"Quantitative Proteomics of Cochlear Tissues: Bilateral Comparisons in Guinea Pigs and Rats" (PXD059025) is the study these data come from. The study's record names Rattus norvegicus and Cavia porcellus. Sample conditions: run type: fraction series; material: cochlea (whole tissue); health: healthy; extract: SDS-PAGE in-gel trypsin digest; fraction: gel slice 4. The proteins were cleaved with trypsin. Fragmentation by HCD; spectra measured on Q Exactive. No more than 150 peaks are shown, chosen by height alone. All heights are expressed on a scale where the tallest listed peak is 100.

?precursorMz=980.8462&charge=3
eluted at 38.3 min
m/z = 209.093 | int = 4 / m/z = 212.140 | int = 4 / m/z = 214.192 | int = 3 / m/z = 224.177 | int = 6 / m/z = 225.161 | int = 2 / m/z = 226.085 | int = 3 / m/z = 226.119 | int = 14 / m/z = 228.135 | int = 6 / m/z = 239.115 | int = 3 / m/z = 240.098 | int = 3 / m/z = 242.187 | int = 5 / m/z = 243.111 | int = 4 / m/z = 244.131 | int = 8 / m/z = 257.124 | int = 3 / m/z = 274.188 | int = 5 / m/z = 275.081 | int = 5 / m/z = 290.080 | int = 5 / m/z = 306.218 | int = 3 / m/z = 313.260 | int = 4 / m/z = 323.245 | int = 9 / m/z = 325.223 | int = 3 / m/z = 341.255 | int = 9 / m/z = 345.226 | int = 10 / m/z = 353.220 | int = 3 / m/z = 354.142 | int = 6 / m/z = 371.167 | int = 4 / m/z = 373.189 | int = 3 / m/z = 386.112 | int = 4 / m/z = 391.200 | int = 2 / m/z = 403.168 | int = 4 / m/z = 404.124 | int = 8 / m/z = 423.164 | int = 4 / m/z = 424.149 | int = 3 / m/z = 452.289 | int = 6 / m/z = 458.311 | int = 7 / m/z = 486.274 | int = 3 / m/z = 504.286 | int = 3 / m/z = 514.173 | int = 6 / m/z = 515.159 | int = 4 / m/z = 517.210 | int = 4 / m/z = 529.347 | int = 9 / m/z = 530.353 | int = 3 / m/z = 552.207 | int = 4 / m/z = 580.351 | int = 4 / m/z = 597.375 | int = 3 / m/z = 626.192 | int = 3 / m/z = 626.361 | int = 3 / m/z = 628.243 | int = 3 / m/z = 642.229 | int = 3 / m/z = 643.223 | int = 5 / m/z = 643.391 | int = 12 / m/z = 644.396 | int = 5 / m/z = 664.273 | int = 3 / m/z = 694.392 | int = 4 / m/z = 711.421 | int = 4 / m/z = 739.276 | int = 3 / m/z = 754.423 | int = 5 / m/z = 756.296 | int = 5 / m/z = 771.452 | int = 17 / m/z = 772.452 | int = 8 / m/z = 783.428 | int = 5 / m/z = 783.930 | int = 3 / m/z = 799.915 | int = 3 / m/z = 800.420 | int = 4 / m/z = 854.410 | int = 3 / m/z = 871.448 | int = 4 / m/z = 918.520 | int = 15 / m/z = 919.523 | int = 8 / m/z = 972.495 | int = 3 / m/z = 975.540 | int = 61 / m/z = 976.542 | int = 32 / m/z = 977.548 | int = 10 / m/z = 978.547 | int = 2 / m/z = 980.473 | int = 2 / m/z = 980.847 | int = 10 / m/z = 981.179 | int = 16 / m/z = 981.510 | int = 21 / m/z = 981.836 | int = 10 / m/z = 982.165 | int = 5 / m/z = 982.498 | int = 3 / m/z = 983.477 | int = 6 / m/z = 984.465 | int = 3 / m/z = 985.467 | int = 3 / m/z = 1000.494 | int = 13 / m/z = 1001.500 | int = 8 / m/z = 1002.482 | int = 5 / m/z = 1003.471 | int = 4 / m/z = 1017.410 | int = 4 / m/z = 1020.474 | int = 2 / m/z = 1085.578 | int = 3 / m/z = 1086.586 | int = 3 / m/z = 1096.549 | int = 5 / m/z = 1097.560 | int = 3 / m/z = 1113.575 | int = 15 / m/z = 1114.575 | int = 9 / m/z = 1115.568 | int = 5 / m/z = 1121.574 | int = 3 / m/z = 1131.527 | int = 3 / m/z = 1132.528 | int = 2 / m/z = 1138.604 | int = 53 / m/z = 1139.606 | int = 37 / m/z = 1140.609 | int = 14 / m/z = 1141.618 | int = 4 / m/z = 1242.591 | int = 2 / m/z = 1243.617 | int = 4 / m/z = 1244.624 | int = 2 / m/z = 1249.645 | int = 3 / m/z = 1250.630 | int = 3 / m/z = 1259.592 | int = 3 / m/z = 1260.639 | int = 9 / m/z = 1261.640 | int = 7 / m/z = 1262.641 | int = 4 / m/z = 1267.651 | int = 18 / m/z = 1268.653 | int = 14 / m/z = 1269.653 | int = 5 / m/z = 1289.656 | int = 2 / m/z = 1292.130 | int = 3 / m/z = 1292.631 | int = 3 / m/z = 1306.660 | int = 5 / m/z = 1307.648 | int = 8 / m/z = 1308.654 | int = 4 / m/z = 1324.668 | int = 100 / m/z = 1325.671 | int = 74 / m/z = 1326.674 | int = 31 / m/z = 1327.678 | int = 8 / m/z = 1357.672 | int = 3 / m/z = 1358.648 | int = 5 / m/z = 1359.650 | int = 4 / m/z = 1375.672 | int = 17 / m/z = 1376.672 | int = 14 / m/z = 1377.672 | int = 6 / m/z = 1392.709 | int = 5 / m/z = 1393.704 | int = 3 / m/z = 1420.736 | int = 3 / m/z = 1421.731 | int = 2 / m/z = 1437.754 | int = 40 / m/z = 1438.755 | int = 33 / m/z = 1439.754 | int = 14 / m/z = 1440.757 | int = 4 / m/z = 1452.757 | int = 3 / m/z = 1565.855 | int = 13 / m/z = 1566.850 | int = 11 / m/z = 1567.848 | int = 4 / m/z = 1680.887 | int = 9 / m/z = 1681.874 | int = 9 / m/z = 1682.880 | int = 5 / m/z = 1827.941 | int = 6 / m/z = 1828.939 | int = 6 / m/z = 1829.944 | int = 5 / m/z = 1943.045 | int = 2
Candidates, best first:
1) KLVQQNC(cam)ELFDKLGEYGFQNALAVR, confident
Formula: C131H206N36O39S; Calculated mass: 2939.4964 Da; Matched intensity: 86%; Cleavages seen: 21 of 24; Protein match: Albumin (ALB, Q6WDN9); Position in protein: 410-434; Order taken from the database: K1-L2, V24-R25
Explained peaks: a2 (214.192) | b2-18 (224.177) | b2-17 (225.161) | internal VQ (228.135) | b2 (242.187) | internal QN (243.111) | internal DK (244.131) | internal QQ (257.124) | y2 (274.188) | internal NC(cam) (275.081) | internal C(cam)E (290.080) | a3 (313.260) | b3-18 (323.245) | b3 (341.255) | y3 (345.226) | internal QQN (371.167) | internal NC(cam)E-18 (386.112) | internal FDK (391.200) | internal C(cam)EL (403.168) | internal NC(cam)E (404.124) | b4-17 (452.289) | y4 (458.311) | internal LFDK (504.286) | internal NC(cam)EL (517.210) | y5 (529.347) | y5 M+1 (530.353) | b5-17 (580.351) | b5 (597.375) | y6-17 (626.361) | y6 (643.391) | y6 M+1 (644.396) | b6-17 (694.392) | b6 (711.421) | y7-17 (754.423) | y7 (771.452) | y7 M+1 (772.452) | y14(2+) (783.428) | y14(2+) M+1 (783.930) | b13-17(2+) (800.420) | b7 (871.448) | y8 (918.520) | y8 M+1 (919.523) | a8 (972.495) | y9 (975.540) | y9 M+1 (976.542) | y9 M+2 (977.548) | y9 M+3 (978.547) | precursor(3+) (980.847) | precursor(3+) M+1 (981.179) | precursor(3+) M+2 (981.510) | precursor(3+) M+3 (981.836) | b8 (1000.494) | b8 M+1 (1001.500) | a9 (1085.578) | a9 M+1 (1086.586) | b9-17 (1096.549) | b9-17 M+1 (1097.560) | b9 (1113.575) | b9 M+1 (1114.575) | y10-17 (1121.574) | y10 (1138.604) | y10 M+1 (1139.606) | y10 M+2 (1140.609) | y10 M+3 (1141.618) | b10-17 (1243.617) | b10-17 M+1 (1244.624) | y11-18 (1249.645) | y11-17 (1250.630) | b10 (1260.639) | b10 M+1 (1261.640) | b10 M+2 (1262.641) | y11 (1267.651) | y11 M+1 (1268.653) | y11 M+2 (1269.653) | b22-18(2+) (1289.656) | y22-17(2+) (1292.130) | y22-17(2+) M+1 (1292.631) | y12-18 (1306.660) | y12-17 (1307.648) | y12-17 M+1 (1308.654) | y12 (1324.668) | y12 M+1 (1325.671) | y12 M+2 (1326.674) | y12 M+3 (1327.678) | b11-18 (1357.672) | b11-17 (1358.648) | b11-17 M+1 (1359.650) | b11 (1375.672) | b11 M+1 (1376.672) | b11 M+2 (1377.672) | y13-17 (1420.736) | y13-17 M+1 (1421.731) | y13 (1437.754) | y13 M+1 (1438.755) | y13 M+2 (1439.754) | y13 M+3 (1440.757) | y14 (1565.855) | y14 M+1 (1566.850) | y14 M+2 (1567.848) | y15 (1680.887) | y16 (1827.941) | y16 M+1 (1828.939) | y16 M+2 (1829.944)